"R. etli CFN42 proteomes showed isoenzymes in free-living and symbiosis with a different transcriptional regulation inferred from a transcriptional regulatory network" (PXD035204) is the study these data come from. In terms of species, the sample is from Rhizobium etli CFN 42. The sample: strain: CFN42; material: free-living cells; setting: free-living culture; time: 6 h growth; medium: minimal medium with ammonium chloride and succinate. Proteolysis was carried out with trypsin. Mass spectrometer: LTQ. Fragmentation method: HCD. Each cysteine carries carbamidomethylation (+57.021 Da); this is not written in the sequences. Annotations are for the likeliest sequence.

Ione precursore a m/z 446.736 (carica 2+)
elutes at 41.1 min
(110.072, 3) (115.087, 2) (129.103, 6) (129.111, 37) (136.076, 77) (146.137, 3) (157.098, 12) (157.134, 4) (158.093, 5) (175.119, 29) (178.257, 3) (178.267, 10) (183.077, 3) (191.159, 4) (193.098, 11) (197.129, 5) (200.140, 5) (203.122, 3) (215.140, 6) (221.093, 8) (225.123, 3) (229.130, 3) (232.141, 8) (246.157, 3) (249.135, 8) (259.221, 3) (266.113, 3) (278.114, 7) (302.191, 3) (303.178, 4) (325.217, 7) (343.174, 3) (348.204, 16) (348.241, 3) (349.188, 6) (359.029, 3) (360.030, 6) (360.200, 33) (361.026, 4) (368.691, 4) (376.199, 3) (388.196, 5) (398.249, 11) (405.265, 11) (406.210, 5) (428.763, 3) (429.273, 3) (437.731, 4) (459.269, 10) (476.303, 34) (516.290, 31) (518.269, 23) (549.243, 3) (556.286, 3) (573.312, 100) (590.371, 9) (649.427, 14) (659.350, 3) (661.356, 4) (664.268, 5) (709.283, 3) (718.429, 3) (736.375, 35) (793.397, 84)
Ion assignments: y1 +R at 175.119; y2 +A at 246.157; y3 +G at 303.178; y4 +G at 360.200; y5 +V at 459.269; y6 +G at 516.290; y7 +G at 573.312; y8 +Y at 736.375; y8 2+ at 368.691; y9 +G at 793.397; b2 +VG at 157.098; y1-NH3 at 158.093; y2-NH3 at 229.130; y4-NH3 at 343.174; y7-NH3 at 556.286; a2 at 129.103; precursor-H2O 2+ at 437.731; GY-CO internal at 193.098; GY internal at 221.093; GYG internal at 278.114; Y immonium at 136.076
Peptide call: VGYGGVGGAR
Match confidence: 99%
Modified residues: none; Formula: C38H61N13O12; Monoisotopic mass: 891.4563 Da; Backbone bonds with an ion: 9 of 9; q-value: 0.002; Taxon: Rhizobium etli; Neutral mass: 891.457 Da; Peptide ends: one end was not made by the enzyme; Order taken from the database: none